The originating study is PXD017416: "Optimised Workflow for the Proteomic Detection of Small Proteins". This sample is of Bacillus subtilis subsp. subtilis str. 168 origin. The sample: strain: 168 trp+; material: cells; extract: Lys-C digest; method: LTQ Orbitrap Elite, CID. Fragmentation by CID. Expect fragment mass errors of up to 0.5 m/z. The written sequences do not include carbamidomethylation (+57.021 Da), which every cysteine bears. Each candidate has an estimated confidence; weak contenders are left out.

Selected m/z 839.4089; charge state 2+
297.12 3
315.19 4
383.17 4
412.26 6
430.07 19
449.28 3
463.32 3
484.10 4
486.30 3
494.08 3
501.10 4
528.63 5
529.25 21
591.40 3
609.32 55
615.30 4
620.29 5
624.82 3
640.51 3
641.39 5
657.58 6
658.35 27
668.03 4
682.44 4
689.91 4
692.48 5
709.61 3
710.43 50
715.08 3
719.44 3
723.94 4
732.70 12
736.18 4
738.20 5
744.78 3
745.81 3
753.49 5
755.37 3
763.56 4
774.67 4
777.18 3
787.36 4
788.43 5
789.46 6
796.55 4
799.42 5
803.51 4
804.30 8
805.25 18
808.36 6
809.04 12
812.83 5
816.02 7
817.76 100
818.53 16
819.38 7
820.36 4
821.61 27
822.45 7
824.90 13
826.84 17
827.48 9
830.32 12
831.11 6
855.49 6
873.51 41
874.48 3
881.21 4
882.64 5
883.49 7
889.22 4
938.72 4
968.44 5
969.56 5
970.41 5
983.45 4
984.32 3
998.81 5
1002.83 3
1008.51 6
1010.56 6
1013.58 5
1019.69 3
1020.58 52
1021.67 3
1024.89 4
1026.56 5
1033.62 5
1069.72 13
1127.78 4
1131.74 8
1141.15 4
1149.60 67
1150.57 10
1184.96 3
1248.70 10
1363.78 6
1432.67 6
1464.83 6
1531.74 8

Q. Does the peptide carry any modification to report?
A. The answer is yes: carbamylation on the N-terminus.

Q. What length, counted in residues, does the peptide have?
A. Its length is 14 residues.

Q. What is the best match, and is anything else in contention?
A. [+43.0058]-GITDVEFYTPEHVK
Certainty: 90%

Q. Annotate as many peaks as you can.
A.
* 1149.60 = y9
* 609.32 = y5
* 1020.58 = y8
* 710.43 = y6
* 873.51 = y7
* 658.35 = b6
* 529.25 = b5
* 430.07 = b4
* 805.25 = b7
* 1069.72 = b9
* 732.70 = y12^2
* 830.32 = prec-18^2
* 1150.57 = y9 13C
* 1248.70 = y10
* 1531.74 = b13
* 1363.78 = y11
* 855.49 = y7-18
* 412.26 = b4-18
* 1464.83 = y12
* 1432.67 = b12
* 789.46 = y13^2
* 692.48 = y6-18
* 968.44 = b8
* 787.36 = b7-18
* 315.19 = b3
* 1021.67 = y8 13C
* 297.12 = b3-18
* 591.40 = y5-18
* 874.48 = y7 13C

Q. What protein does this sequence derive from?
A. DNA polymerase I (polA, O34996), residues 155 to 168.